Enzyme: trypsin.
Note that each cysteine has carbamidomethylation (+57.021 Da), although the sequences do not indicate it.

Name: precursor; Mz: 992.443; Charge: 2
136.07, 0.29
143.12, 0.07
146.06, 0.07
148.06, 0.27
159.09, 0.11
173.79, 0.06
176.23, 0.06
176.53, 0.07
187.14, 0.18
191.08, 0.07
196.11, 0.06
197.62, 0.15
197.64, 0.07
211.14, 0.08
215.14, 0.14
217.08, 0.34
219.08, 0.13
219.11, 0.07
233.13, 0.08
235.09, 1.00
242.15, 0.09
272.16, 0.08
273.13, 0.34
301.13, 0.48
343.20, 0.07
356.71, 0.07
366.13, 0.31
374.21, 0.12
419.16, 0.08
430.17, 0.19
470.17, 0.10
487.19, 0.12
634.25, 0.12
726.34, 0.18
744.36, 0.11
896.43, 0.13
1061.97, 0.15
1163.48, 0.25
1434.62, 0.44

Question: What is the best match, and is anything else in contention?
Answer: NWEGFGPDPYLTGIAMSE, 99%

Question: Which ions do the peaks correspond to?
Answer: y2 (235.09), b2 (301.13), b13 (1434.62), y2-H2O (217.08), a2 (273.13), y3 (366.13), Imm-Y (136.07), y1 (148.06), b10 (1163.48), b3 (430.17), int(LT-CO) (187.14), int(LT) (215.14), int(MS) (219.08), b4 (487.19), b5 (634.25), int(PYL) (374.21), Imm-W (159.09), b4-NH3 (470.17), int(GIA) (242.15), int(LTG) (272.16), y4-H2O (419.16), int(MS-CO) (191.08), int(TGIA) (343.20)